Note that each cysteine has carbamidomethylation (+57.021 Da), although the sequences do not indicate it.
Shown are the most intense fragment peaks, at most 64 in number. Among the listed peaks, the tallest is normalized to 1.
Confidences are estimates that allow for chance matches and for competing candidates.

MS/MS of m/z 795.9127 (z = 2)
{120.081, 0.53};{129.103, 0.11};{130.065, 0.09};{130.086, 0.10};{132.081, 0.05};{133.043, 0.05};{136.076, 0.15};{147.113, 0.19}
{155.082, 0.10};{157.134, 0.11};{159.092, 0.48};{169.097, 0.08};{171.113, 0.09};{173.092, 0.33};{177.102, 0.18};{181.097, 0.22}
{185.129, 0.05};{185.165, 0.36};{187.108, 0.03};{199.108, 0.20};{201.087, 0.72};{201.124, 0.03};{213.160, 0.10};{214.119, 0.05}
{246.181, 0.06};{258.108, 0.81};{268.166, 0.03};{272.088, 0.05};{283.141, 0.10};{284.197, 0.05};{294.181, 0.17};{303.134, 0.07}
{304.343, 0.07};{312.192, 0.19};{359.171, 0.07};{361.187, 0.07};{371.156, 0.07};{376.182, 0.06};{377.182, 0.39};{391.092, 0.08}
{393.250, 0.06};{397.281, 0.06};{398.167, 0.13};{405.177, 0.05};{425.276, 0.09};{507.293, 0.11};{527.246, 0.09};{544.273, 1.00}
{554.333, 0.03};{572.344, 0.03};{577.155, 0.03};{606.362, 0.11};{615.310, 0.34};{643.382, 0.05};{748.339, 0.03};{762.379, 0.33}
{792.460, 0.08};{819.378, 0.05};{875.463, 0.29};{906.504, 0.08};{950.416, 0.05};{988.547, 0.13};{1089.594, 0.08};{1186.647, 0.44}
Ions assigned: 544.273 y5; 258.108 b3; 201.087 b2; 120.081 Imm-F; 1186.647 y11; 377.182 a4; 615.310 y6; 762.379 y7; 173.092 a2; 875.463 y8; 181.097 int(PT-H2O); 199.108 int(PT); 147.113 y1; 312.192 int(PTI); 294.181 int(PTI-H2O); 398.167 int(PAND); 988.547 y9; 129.103 y1-H2O; 130.086 y1-NH3; 283.141 int(PAN); 171.113 int(PT-CO); 425.276 int(PTIL); 527.246 y5-NH3; 169.097 int(AP); 1089.594 y10; 376.182 y3; 643.382 int(PTILFA); 405.177 b4; 572.344 int(PTILF)
First choice: AEGFPTILFAPANDK (0.99)
Theoretical neutral mass: 1589.8090 Da | Precursor error: +1.2 ppm | Bonds covered: 11 of 14 | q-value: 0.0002 | Observed mass: 1589.811 Da

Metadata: The proteins underwent trypsin digestion. Spectra from Q Exactive.